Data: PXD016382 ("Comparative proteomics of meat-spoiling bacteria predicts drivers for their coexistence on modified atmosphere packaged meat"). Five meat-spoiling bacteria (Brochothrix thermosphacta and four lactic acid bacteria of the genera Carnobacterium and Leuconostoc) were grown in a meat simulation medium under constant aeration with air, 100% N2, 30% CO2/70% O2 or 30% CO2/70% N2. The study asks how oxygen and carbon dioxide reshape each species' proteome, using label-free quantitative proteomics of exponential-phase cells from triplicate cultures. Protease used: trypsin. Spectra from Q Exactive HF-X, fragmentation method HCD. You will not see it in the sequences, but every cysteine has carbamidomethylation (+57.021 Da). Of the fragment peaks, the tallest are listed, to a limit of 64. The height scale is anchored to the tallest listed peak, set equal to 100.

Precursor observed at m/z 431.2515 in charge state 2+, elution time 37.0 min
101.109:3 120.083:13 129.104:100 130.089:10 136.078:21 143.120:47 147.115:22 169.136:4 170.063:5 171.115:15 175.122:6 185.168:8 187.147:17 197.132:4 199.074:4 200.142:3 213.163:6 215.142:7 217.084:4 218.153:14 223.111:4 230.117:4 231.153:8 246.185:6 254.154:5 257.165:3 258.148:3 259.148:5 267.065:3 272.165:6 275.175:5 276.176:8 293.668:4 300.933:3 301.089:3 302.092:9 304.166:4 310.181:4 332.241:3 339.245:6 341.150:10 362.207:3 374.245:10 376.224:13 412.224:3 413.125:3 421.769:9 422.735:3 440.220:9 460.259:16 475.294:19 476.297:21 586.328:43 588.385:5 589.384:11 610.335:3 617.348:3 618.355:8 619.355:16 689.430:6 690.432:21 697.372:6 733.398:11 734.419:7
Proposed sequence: KFPDGAVK
Confidence: fairly confident
Theoretical neutral mass: 860.4756 Da | Error: +14.9 ppm | Matched intensity: 39% | Precursor neutral mass: 860.488 Da | Termini: one end was not made by the enzyme | Residues the ladder does not order: P3-D4, G5-A6
Peaks accounted for:
101.109: a1
120.083: imm. F
129.104: y1-H2O
130.089: y1-NH3
147.115: y1
246.185: y2
259.148: b2-NH3
276.176: b2
293.668: y6 2+
341.150: internal PDGA
374.245: y4
422.735: precursor-NH3 2+
440.220: internal PDGAV
586.328: y6
697.372: b7-H2O
733.398: y7